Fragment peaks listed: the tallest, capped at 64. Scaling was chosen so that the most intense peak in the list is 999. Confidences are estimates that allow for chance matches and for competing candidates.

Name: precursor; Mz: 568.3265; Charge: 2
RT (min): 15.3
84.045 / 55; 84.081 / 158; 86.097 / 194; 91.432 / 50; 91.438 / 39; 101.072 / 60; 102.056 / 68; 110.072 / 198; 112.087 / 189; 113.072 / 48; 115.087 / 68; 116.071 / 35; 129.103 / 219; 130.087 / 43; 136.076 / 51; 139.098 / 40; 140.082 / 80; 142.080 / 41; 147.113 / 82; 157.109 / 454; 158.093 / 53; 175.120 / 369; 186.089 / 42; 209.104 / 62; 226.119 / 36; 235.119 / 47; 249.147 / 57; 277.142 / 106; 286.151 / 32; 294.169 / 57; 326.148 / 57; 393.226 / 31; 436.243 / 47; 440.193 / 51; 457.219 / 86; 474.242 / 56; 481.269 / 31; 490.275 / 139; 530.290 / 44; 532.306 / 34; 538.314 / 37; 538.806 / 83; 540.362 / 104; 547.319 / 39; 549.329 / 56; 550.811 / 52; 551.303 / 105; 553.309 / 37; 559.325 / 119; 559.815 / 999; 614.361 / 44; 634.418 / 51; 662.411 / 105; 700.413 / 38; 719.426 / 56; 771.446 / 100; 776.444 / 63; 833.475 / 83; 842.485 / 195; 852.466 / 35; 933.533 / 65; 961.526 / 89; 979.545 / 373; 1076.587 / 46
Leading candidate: RHAALLGGGQR (prob. 0.99)
PTMs: none; Calculated monoisotopic mass: 1134.6370 Da; Intensity explained: 71%; Backbone bonds with an ion: 10 of 10; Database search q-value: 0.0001; Protein match: Propionyl-CoA carboxylase beta chain, mitochondrial (Pccb, Q99MN9); Observed mass: 1134.638 Da; Residues the ladder does not order: none
Peak annotations:
mz,ion
559.815,precursor-NH3^2+
157.109,y1-H2O
979.545,y10
175.120,y1
110.072,Imm-H
842.485,y9
86.097,Imm-L/I
112.087,Imm-R-NH3
490.275,y10^2+
559.325,precursor-H2O^2+
277.142,b2-NH3
662.411,b6
771.446,y8
961.526,b10
457.219,y5-NH3
833.475,b9
933.533,a10
776.444,b8
209.104,internal HA
101.072,Imm-Q
294.169,b2
549.329,b5
719.426,b7
474.242,y5
84.045,Imm-Q-NH3
158.093,y1-NH3
634.418,a6
436.243,b4
186.089,internal GQ
700.413,y7
532.306,b5-NH3
286.151,y2-NH3
393.226,internal HAAL
481.269,b10^2+

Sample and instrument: The sample derives from Mus musculus. Proximity labelling study identifying proteins near mitofusin 2: biotinylated proteins from mouse B16F10 melanoma cells stably expressing TurboID-MFN2 were enriched on streptavidin beads and analysed by proteomics. Sample conditions: strain: B16F10; material: cells; genotype: stable expression of TurboID-MFN2; extract: streptavidin pull-down of biotinylated proteins. The digesting enzyme was trypsin. The measurements used Q Exactive as the mass spectrometer and HCD for fragmentation.